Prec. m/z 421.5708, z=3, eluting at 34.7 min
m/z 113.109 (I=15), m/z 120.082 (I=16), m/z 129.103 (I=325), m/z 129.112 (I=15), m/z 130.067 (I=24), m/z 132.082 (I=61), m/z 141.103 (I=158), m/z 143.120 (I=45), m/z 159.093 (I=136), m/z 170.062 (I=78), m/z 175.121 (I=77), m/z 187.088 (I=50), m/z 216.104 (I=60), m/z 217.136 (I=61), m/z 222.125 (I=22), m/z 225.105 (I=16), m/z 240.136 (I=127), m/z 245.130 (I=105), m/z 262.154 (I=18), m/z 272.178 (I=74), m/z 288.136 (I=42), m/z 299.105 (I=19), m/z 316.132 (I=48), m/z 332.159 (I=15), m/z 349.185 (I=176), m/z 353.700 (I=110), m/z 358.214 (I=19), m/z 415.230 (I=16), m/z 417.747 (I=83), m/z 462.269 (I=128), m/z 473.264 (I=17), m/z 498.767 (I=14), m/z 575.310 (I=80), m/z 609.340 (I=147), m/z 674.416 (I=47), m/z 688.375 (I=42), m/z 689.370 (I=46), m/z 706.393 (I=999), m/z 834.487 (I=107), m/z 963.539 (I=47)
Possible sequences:
1. LWEKPFISSR: 0.99
Modifications: none; Calculated monoisotopic mass: 1261.6819 Da; Error: +6.9 ppm; Intensity explained: 70%; Bond coverage: 9 of 9; Organism: Homo sapiens; Observed mass: 1261.691 Da; Residues whose order the peaks leave open: none
Peak assignments: 175.121 = y1, 262.154 = y2, 349.185 = y3, 462.269 = y4, 609.340 = y5, 706.393 = y6, 353.700 = y6++, 834.487 = y7, 417.747 = y7++, 963.539 = y8, 575.310 = y9++, 332.159 = y3-NH3, 688.375 = y6-H2O, 689.370 = y6-NH3, 473.264 = y8-H2O++, 272.178 = a2, 217.136 = internal PF-CO, 245.130 = internal PF, 288.136 = internal WE-CO, 316.132 = internal WE, 358.214 = internal PFI, 120.082 = immonium F, 159.093 = immonium W

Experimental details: The sample under study is from Homo sapiens. The experiment used HCD for fragmentation.